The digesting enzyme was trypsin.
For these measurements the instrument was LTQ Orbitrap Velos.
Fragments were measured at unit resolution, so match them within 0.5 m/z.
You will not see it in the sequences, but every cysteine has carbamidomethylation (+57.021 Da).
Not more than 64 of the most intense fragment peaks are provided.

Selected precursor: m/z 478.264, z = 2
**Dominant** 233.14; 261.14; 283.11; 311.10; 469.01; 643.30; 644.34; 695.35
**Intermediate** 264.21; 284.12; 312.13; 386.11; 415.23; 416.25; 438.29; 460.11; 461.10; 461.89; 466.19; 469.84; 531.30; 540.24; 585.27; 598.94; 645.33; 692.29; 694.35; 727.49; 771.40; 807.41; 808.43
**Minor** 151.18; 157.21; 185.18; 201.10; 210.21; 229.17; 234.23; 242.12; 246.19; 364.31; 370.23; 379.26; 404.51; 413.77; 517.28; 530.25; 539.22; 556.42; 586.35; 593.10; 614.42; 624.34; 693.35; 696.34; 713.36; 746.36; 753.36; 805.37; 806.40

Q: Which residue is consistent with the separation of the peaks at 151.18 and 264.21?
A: They sit 113.03 apart, and that matches leucine or isoleucine (L/I) (residue mass 113.08).

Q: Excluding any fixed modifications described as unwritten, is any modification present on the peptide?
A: Yes, report a SILAC label on K8.

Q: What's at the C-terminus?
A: That is lysine (K).

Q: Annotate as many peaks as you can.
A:
151.18  y1
264.21  y2
379.26  y3
695.35  y6
808.43  y7
261.14  b2
692.29  b6
805.37  b7
246.19  y2-H2O
460.11  b4-H2O
233.14  a2
469.01  parent-H2O^2
693.35  b6 isotope
696.34  y6 isotope
806.40  b7 isotope

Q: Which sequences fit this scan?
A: FLGCVDIK(+4)
Est. probability: 95%

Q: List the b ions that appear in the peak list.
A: b2, b6 and b7.